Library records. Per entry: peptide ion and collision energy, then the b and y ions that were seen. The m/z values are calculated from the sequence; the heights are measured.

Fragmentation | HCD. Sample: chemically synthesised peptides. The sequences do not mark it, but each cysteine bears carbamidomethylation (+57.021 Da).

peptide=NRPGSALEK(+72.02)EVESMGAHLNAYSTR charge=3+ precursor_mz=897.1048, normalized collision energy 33
175.119	29% y1+
271.151	36% b2+
276.167	3% y2+
363.199	16% y3+
425.226	2% b4+
481.246	35% y8++
512.258	7% b5+
513.272	22% b9++
516.765	7% y9++
526.262	20% y4+
545.275	13% y10++
577.794	32% b10++
583.295	14% b6+
597.299	25% y5+
610.796	9% y11++
627.328	10% b11++
654.312	13% y12++
691.849	7% b12++
696.379	31% b7+
711.342	82% y6+
718.833	4% y13++
735.365	5% b13++
768.367	10% y14++
824.426	85% y7+
825.421	100% b8+
864.915	2% b16++
932.947	2% y16++
933.444	7% b17++
961.485	59% y8+
989.986	3% b18++
1025.537	30% b9+
1032.522	19% y9+
1047.008	8% b19++
1082.526	6% b20++
1089.528	97% y19++
1089.544	97% y10+
1154.580	78% b10+
1210.082	5% y22++
1220.584	31% y11+
1253.648	15% b11+
1307.616	53% y12+
1382.691	19% b12+
1436.659	39% y13+
1469.723	8% b13+
1535.727	14% y14+
1600.764	6% b14+
1657.785	7% b15+
1664.770	6% y15+
1728.822	21% b16+

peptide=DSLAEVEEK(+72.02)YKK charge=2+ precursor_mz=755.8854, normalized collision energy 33
147.113	33% y1+
203.066	36% b2+
275.208	17% y2+
316.150	68% b3+
387.187	42% b4+
438.271	24% y3+
498.274	8% y7++
516.230	21% b5+
562.795	9% y8++
598.314	30% y9++
615.298	4% b6+
638.387	22% y4+
654.856	10% y10++
698.372	4% y11++
767.430	35% y5+
896.472	70% y6+
995.541	90% y7+
1073.500	3% b9+
1124.583	86% y8+
1195.620	100% y9+
1308.705	9% y10+

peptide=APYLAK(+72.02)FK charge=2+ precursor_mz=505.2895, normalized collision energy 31
147.113	80% y1+
169.097	67% b2+
283.171	2% y4++
294.181	26% y2+
332.160	19% b3+
445.245	9% b4+
469.771	81% y7++
494.297	16% y3+
516.282	2% b5+
565.334	85% y4+
678.419	100% y5+
716.398	2% b6+
841.482	98% y6+
938.535	14% y7+

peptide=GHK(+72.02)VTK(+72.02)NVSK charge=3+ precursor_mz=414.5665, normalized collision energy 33
147.113	22% y1+
195.088	46% b2+
234.145	72% y2+
333.213	13% y3+
395.204	100% b3+
447.256	37% y4+
494.272	20% b4+
647.372	11% y5+

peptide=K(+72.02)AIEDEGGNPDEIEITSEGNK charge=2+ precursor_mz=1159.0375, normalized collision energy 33
261.156	10% y2+
272.160	66% b2+
318.177	27% y3+
385.245	85% b3+
447.220	11% y4+
514.287	17% b4+
534.252	37% y5+
629.314	11% b5+
635.299	70% y6+
748.384	32% y7+
872.400	10% b8+
877.426	41% y8+
990.510	18% y9+
1119.553	16% y10+
1331.633	100% y12+
1559.718	18% y15+

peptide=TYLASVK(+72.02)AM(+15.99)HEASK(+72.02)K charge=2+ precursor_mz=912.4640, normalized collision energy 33
147.113	10% y1+
265.118	100% b2+
347.229	18% y2+
378.202	63% b3+
434.261	18% y3+
449.239	13% b4+
505.298	16% y4+
536.271	8% b5+
595.797	14% b10++
688.348	15% y11++
723.867	16% y12++
771.400	39% y6+
780.409	14% y13++
989.472	33% y8+
1189.588	52% y9+
1190.587	17% b10+
1288.657	12% y10+
1375.689	31% y11+
1446.726	27% y12+

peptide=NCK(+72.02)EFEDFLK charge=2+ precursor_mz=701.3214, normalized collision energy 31
147.113	80% y1+
260.197	44% y2+
399.705	2% y6++
407.265	32% y3+
522.292	29% y4+
651.335	19% y5+
798.403	65% y6+
927.446	75% y7+
1127.562	100% y8+
1142.446	3% b8+
1287.593	1% y9+